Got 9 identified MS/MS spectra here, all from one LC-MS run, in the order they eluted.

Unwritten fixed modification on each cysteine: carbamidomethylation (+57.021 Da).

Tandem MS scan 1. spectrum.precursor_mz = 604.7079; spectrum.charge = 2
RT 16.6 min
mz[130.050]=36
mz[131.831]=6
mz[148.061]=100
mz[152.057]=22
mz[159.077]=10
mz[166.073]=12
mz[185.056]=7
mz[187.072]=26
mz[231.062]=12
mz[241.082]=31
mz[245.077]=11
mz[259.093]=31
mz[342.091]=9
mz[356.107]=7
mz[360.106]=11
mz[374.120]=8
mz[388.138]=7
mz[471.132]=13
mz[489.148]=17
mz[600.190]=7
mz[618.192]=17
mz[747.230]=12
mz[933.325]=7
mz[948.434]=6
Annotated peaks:
y1-H2O	130.050
y1	148.061
y2-H2O	187.072
int(DD)	231.062
int(EE-H2O)	241.082
b2	245.077
int(EE)	259.093
b3-H2O	342.091
b3	360.106
int(DEE)	374.120
int(EEE)	388.138
b4-H2O	471.132
b4	489.148
b5	618.192
b6	747.230
Peptide call: EDDEEEEQGE (firm, 99%)
Cleavages seen: 6 of 9; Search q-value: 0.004

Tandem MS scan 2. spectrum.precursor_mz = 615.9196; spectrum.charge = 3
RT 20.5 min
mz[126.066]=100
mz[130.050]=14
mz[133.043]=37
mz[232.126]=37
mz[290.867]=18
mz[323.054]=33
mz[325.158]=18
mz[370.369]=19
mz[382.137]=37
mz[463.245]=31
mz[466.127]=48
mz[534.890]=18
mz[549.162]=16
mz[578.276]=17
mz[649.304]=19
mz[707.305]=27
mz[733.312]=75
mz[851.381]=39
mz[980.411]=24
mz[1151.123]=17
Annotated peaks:
immonium C(cam)	133.043
y3++	232.126
y5++	325.158
b3	382.137
y3	463.245
y4	578.276
y5	649.304
y8	980.411
Peptide call: DEHPNLCESDADCRK (good, 90%)
Cleavages seen: 5 of 14; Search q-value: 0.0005

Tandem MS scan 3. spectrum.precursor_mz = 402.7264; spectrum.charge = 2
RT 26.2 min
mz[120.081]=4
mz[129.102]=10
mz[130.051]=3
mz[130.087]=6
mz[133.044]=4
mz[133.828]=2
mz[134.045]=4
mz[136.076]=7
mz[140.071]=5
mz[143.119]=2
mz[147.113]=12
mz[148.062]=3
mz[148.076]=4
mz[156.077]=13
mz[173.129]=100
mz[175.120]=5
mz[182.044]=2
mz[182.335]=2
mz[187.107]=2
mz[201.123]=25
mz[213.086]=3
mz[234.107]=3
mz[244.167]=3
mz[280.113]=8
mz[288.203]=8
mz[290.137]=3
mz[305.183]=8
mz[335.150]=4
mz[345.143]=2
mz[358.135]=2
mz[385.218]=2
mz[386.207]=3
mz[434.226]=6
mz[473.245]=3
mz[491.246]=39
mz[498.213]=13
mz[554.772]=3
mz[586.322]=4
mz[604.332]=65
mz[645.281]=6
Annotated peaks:
y1-H2O	129.102
y1-NH3	130.087
y1	147.113
a2	173.129
b2	201.123
y3	305.183
int(GEGT)	345.143
y4	434.226
y5	491.246
y6-H2O	586.322
y6	604.332
Peptide call: SLIGEGTK (firm, 99%)
Cleavages seen: 5 of 7; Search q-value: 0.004

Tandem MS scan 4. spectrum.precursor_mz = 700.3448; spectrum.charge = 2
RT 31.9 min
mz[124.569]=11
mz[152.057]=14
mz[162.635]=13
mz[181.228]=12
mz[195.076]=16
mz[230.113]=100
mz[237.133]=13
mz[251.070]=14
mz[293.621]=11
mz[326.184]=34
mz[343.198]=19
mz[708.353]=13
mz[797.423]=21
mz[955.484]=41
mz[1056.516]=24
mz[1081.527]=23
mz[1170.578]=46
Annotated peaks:
b2	230.113
int(VH)	237.133
y3	326.184
y8	797.423
y10	955.484
y11	1056.516
y12	1170.578
Peptide call: TQNTGTGSVEVHVA (good, 90%)
Cleavages seen: 5 of 13; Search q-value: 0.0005

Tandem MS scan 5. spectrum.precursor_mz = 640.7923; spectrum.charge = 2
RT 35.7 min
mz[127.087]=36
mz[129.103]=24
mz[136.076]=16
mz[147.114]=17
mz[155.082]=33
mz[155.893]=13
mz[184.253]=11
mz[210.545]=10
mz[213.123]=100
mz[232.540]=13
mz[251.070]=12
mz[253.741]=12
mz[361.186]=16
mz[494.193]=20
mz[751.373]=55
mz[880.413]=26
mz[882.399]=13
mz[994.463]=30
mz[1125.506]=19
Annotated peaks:
a2	127.087
immonium Y	136.076
b2	155.082
y3	361.186
y7	751.373
y8	880.413
y9	994.463
y10	1125.506
Peptide call: GPMNEGGLYGER as its M+1 isotope (good, 90%)
Cleavages seen: 5 of 11; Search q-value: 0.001

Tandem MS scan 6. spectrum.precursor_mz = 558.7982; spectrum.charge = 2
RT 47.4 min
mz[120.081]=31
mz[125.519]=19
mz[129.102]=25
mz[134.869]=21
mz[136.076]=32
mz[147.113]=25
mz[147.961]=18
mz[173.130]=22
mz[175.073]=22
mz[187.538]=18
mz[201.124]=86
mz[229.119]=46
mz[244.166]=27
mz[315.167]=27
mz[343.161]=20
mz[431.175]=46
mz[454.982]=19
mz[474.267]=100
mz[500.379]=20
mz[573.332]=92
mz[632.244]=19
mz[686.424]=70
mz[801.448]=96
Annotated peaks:
int(SL-CO)	173.130
a2	175.073
int(SL)	201.124
int(LD)	229.119
b4	431.175
y4	474.267
y5	573.332
y6	686.424
y7	801.448
Peptide call: DSLDIVPTTR (good, 90%)
Cleavages seen: 4 of 9; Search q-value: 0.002

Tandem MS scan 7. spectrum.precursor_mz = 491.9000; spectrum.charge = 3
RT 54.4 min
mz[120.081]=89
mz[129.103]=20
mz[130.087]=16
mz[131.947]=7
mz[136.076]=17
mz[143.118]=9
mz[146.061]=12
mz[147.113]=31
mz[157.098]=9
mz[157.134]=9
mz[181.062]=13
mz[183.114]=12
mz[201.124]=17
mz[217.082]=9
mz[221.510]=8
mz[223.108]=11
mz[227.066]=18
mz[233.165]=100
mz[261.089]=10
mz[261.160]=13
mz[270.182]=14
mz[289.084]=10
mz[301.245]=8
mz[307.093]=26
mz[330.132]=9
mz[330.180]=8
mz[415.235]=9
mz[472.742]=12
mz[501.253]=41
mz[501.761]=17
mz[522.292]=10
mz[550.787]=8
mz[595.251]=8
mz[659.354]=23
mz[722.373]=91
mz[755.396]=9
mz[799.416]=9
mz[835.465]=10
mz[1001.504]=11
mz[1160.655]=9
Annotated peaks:
immonium F	120.081
y1-H2O	129.103
y1-NH3	130.087
y1	147.113
a2	217.082
b2-H2O	227.066
y5++	330.180
y7++	415.235
y8++	472.742
y9++	501.253
y4	522.292
y10++	550.787
y5	659.354
y6-NH3	755.396
y9	1001.504
Peptide call: EDEVGDGIHDFLK (firm, 99%)
Cleavages seen: 7 of 12; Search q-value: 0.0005

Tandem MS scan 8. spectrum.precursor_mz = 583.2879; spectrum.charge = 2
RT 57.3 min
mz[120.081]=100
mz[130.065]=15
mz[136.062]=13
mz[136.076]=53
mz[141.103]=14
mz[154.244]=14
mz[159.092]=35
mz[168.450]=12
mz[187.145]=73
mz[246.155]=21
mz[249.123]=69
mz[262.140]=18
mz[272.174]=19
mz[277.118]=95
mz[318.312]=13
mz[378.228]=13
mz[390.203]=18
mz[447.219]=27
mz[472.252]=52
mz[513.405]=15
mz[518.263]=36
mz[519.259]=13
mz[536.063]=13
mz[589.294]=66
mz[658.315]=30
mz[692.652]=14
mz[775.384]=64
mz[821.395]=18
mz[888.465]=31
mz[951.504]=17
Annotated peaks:
immonium F	120.081
immonium W	159.092
a2	249.123
y2	262.140
b2	277.118
b3	390.203
y4	447.219
y5	518.263
y6	589.294
b7	775.384
y8	888.465
Peptide call: FELWAAGQDK as its M+1 isotope (firm, 99%)
Cleavages seen: 7 of 9; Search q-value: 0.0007

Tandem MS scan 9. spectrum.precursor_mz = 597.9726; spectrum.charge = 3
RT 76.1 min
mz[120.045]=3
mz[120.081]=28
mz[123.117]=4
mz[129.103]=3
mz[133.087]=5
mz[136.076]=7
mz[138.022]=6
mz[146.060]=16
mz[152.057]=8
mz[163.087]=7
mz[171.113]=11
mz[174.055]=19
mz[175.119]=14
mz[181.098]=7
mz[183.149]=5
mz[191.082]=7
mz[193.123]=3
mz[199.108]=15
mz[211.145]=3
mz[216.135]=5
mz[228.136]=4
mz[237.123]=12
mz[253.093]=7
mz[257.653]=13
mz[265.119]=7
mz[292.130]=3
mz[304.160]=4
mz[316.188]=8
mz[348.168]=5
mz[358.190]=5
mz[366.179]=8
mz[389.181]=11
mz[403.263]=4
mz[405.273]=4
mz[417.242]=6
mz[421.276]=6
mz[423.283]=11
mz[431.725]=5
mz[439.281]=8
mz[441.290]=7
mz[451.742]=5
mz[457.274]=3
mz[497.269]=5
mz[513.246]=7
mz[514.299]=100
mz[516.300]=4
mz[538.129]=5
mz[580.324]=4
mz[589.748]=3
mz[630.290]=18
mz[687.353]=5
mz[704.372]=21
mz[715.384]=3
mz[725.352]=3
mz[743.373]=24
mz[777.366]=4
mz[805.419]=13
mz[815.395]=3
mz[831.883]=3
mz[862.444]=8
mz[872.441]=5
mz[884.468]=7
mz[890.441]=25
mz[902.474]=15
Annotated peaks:
immonium F	120.081
immonium Y	136.076
int(PT-CO)	171.113
y1	175.119
int(PT-H2O)	181.098
int(PI-CO)	183.149
int(PT)	199.108
int(PI)	211.145
a2	237.123
int(HD)	253.093
y4++	257.653
b2	265.119
int(TW[Trp->Kynurenin])	292.130
y2	304.160
int(IHD)	366.179
int(PTW[Trp->Kynurenin])	389.181
y3	417.242
y7++	451.742
y4-NH3	497.269
int(HDLF)	513.246
y4	514.299
b5	630.290
y5-NH3	687.353
y5	704.372
b6	743.373
y6	805.419
a7	862.444
b7-H2O	872.441
y7-H2O	884.468
b7	890.441
y7	902.474
Peptide call: TYIHDLFPTW[Trp->Kynurenin]PIER (good, 90%)
Cleavages seen: 10 of 13; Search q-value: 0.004

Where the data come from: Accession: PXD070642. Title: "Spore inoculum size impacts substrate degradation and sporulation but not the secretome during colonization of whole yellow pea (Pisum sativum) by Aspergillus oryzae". Organisms in this study: Lathyrus oleraceus and Aspergillus oryzae RIB40. Aqueous extracts of colonized peas; SDC lysis, TCEP/CAA reduction-alkylation, Lys-C/trypsin digestion, C18 cleanup; nanoLC C18 85 min gradient, Orbitrap Exploris 480 DDA HCD, technical triplicates. Sample details: material: aqueous extract of colonized pea; time: 7 days; medium: whole yellow pea (solid-state fermentation). Digest: trypsin. For these measurements the instrument was Orbitrap Exploris 480.